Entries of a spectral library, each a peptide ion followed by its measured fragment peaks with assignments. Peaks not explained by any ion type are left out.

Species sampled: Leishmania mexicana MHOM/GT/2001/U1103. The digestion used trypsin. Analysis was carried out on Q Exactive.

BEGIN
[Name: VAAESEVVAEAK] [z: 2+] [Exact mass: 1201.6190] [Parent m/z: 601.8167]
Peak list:
x=84.045 y=10 "E-H2O immonium"
x=84.081 y=19 "K-NH3 immonium"
x=102.055 y=16 "E immonium"
x=115.087 y=8 "int AA-CO"
x=129.103 y=29 "y1-H2O+"
x=130.087 y=13 "y1-NH3+"
x=143.082 y=12 "int AA"
x=143.118 y=76 "a2+"
x=147.113 y=18 "y1+"
x=171.113 y=100 "b2+"
x=173.092 y=17 "int AE-CO"
x=199.072 y=2 "int ES-H2O"
x=201.087 y=25 "int AE"
x=201.123 y=6 "y2-NH3+"
x=217.083 y=11 "int ES"
x=218.150 y=20 "y2+"
x=229.120 y=4 "int EV"
x=242.150 y=23 "b3+"
x=272.125 y=6 "int AAE"
x=300.155 y=3 "int VAE"
x=316.150 y=12 "int SEV"
x=329.182 y=7 "y3-H2O+"
x=347.193 y=6 "y3+"
x=418.229 y=26 "y4+"
x=517.301 y=21 "y5+"
x=587.267 y=2 "b6+"
x=616.370 y=14 "y6+"
x=745.410 y=7 "y7+"
x=832.444 y=35 "y8+"
x=961.486 y=15 "y9+"
x=1032.525 y=21 "y10+"
x=1103.553 y=7 "y11+"
END
Match confidence: very strong